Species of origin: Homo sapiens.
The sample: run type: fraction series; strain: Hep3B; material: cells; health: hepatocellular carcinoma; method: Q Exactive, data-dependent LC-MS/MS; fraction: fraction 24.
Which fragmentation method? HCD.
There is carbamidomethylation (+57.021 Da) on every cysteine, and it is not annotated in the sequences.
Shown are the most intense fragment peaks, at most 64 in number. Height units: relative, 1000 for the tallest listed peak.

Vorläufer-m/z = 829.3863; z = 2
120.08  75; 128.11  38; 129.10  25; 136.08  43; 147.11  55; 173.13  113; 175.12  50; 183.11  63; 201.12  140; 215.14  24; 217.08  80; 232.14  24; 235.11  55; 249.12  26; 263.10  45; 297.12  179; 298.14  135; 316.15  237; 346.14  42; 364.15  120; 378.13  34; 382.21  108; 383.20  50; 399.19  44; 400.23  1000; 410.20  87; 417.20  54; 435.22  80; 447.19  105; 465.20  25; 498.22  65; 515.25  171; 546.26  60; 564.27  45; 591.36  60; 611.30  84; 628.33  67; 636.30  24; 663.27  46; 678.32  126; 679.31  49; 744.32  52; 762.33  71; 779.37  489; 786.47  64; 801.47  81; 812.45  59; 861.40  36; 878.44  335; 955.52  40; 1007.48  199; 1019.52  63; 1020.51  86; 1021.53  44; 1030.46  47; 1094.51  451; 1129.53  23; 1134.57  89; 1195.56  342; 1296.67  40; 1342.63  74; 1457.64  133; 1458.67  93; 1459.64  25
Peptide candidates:
- VTDFTSEVTYDPAGR - 99%
Calculated mass: 1656.7631 Da
Source protein: Tryptophan--tRNA ligase, mitochondrial (WARS2, Q9UGM6)
Taxon: Homo sapiens
Order not fixed by the main ion series: V1-T2, P12-A13
Annotated peaks: 175.12 [y1] | 232.14 [y2] | 400.23 [y4] | 515.25 [y5] | 678.32 [y6] | 779.37 [y7] | 878.44 [y8] | 1007.48 [y9] | 1094.51 [y10] | 1195.56 [y11] | 1342.63 [y12] | 201.12 [b2] | 316.15 [b3] | 564.27 [b5] | 383.20 [y4-NH3] | 183.11 [b2-H2O] | 298.14 [b3-H2O] | 546.26 [b5-H2O] | 762.33 [b7-H2O] | 861.40 [b8-H2O] | 173.13 [a2] | 217.08 [TD internal] | 235.11 [DF-CO internal] | 249.12 [FT internal] | 263.10 [DF internal] | 346.14 [TDF-H2O internal] | 364.15 [TDF internal] | 447.19 [YDPA internal] | 465.20 [TDFT internal] | 120.08 [imm(F)] | 136.08 [imm(Y)]